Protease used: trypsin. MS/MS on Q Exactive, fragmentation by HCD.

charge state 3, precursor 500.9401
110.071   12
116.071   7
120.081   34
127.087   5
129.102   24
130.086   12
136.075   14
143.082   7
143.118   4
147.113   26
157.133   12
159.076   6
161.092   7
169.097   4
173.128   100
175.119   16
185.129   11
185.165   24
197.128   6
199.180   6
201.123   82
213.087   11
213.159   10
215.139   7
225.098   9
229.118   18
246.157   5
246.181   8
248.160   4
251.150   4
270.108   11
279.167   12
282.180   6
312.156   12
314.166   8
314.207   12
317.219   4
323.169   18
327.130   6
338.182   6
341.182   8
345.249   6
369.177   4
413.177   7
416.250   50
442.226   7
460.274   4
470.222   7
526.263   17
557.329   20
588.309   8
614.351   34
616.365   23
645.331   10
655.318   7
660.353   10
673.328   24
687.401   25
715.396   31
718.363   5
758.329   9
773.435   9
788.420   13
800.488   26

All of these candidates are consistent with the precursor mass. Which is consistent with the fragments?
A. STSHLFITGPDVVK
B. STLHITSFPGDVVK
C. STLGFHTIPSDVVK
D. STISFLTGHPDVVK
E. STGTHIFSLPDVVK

Chosen: A (STSHLFITGPDVVK). Totals of matched b and y ions: 12 for A, 6 for B, 5 for C, 7 for D and 7 for E.

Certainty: very strong, 99%
Fragment ions: {"imm(H)": 110.071, "imm(F)": 120.081, "y1-H2O": 129.102, "y1-NH3": 130.086, "y1": 147.113, "a2": 161.092, "y3²⁺": 173.128, "y2": 246.181, "internal GPD": 270.108, "y5²⁺": 279.167, "internal PDV": 312.156, "internal SHL": 338.182, "y3": 345.249, "internal GPDV": 369.177, "b4": 413.177, "y4": 460.274, "b5": 526.263, "y5": 557.329, "y6": 614.351, "a6": 645.331, "b6-H2O": 655.318, "b6": 673.328, "y7": 715.396}
Looks chimeric with: SLLASIPATK (2+), giving b2 201.123, y2 248.160, b3 314.207, y4 416.250, y6 616.365, y7 687.401, y8 800.488